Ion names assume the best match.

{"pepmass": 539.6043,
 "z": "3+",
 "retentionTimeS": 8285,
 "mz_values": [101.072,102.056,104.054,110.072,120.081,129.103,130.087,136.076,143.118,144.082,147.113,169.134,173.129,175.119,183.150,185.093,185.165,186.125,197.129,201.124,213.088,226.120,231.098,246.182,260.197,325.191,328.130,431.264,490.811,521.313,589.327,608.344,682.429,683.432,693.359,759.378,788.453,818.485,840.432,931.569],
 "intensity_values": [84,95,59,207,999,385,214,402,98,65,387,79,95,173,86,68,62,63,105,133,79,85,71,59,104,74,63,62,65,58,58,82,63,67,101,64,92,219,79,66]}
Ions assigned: 147.113 y1 +K | 431.264 y4 +VNA | 693.359 y6 +DF | 840.432 y7 +F | 129.103 y1-H2O | 130.087 y1-NH3 | 201.124 y2-NH3 | 589.327 y10-H2O 2+ | 759.378 b6-H2O | 102.056 a1 | 231.098 a2 | 120.081 Imm-F | 136.076 Imm-Y
Plausible peptides: {"EEYGK(cam)LFDFVNAK": 0.25, "(cam)-EEYGKLFDFVNAK": 0.10}
Measured neutral mass: 1615.791 Da

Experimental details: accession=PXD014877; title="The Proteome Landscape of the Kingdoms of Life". Conditions of this sample: organism: Gallus gallus; fraction: high-pH fraction 7. Protein digestion was performed with trypsin. Mass spectrometer Q Exactive, fragmentation HCD.